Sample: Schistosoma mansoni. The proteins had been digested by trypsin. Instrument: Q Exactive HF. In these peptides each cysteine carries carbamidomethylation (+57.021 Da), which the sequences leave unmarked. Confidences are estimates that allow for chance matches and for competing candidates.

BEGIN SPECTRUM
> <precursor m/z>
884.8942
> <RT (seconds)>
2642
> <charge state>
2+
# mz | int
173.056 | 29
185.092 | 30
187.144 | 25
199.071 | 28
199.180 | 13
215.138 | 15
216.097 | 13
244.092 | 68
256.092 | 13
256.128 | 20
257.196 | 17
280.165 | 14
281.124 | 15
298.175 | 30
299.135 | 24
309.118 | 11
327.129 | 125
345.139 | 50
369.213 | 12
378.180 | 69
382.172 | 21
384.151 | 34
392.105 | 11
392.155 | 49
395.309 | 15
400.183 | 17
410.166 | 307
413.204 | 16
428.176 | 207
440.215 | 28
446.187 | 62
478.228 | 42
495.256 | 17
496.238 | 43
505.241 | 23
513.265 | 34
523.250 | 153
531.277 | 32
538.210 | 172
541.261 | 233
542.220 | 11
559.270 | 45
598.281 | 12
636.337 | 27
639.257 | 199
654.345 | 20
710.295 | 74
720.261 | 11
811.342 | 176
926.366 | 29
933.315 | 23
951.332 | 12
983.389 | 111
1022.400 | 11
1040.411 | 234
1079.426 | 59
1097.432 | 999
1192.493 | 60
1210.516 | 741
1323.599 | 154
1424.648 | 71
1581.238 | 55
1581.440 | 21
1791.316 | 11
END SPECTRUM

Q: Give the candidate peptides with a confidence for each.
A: N(deam)GATTIIGGGDTATCCAK
How sure: 99%

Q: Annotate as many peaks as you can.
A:
173.056	b2
187.144	int TI-CO
215.138	int TI
216.097	a3
244.092	b3
327.129	b4-H2O
345.139	b4
378.180	y3
392.105	int CCA
428.176	b5-H2O
446.187	b5
531.277	a6
538.210	y4
541.261	b6-H2O
559.270	b6
639.257	y5
654.345	b7-H2O
710.295	y6
811.342	y7
926.366	y8
983.389	y9
1022.400	y10-H2O
1040.411	y10
1079.426	y11-H2O
1097.432	y11
1210.516	y12
1323.599	y13
1424.648	y14

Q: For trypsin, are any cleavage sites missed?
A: No missed cleavages.

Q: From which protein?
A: Phosphoglycerate kinase (PGK, P41759), residues 363 to 380; number of other genes with the same peptide: 1.

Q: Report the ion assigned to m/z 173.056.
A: mz=173.056; ion=b2; description=the first 2 residues (NG), charge 1+